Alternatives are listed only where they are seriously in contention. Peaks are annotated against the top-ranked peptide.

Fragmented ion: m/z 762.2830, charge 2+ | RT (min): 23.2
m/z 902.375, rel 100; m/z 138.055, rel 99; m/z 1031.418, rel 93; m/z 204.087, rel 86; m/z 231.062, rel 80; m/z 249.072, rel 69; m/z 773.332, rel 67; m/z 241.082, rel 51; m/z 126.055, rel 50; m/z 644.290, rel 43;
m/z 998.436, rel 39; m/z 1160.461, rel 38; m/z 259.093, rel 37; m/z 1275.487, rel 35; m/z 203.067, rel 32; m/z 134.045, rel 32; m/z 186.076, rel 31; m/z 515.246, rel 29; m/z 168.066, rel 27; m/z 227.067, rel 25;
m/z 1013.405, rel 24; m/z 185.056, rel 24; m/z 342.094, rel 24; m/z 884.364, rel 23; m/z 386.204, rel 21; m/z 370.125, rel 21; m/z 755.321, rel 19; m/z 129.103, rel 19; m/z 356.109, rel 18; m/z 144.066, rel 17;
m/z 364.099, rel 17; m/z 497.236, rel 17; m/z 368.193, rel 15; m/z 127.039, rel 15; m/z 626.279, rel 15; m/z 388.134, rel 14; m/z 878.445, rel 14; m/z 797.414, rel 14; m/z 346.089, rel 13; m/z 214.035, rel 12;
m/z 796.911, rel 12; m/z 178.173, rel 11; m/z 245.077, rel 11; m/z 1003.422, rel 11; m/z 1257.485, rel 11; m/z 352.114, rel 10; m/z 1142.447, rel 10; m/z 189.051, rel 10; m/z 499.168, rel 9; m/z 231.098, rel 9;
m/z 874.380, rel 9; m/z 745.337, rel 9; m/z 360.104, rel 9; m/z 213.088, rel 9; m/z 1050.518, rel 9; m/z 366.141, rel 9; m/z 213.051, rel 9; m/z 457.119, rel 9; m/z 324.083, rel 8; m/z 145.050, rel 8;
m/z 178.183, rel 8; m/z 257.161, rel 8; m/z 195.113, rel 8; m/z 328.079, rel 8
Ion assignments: y_1 +D = 134.05 | y_2 +D = 249.07 | y_3 +D = 364.10 | b_3 +KGA = 257.16 | b_4 +E = 386.20 | b_5 +E = 515.25 | b_6 +E = 644.29 | b_7 +E = 773.33 | b_8 +E = 902.38 | b_9 +E = 1031.42 | b_10 +E = 1160.46 | b_11 +D = 1275.49 | y_2-H2O = 231.06 | y_3-H2O = 346.09 | b_4-H2O = 368.19 | b_5-H2O = 497.24 | b_6-H2O = 626.28 | b_7-H2O = 755.32 | b_8-H2O = 884.36 | b_9-H2O = 1013.41 | b_10-H2O = 1142.45 | b_11-H2O = 1257.49 | a_7 = 745.34 | a_8 = 874.38 | a_9 = 1003.42 | internal ED-H2O = 227.07 | internal EE-CO = 231.10 | internal EE-H2O = 241.08 | internal ED = 245.08 | internal EE = 259.09 | internal EDD-H2O = 342.09 | internal EDD = 360.10 | internal EEE-H2O = 370.13 | internal EEE = 388.13
Best candidate: KGAEEEEEEEDDD [confident, 99%]
Mods: none; Chemical formula: C58H86N14O34; Monoisotopic mass: 1522.5431 Da; Bonds covered: 10 of 12; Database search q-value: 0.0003; Protein match: Dematin (Dmtn, Q9WV69); Taxon: Mus musculus; Termini: one end was not made by the enzyme; Residues whose order the peaks leave open: K1-A3

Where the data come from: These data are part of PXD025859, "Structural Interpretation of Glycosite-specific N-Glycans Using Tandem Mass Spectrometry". Conditions of this sample: organism: Mus musculus; material: brain; treatment: sialidase. Digestion enzyme: trypsin. MS/MS on Orbitrap Fusion Lumos, fragmentation by HCD.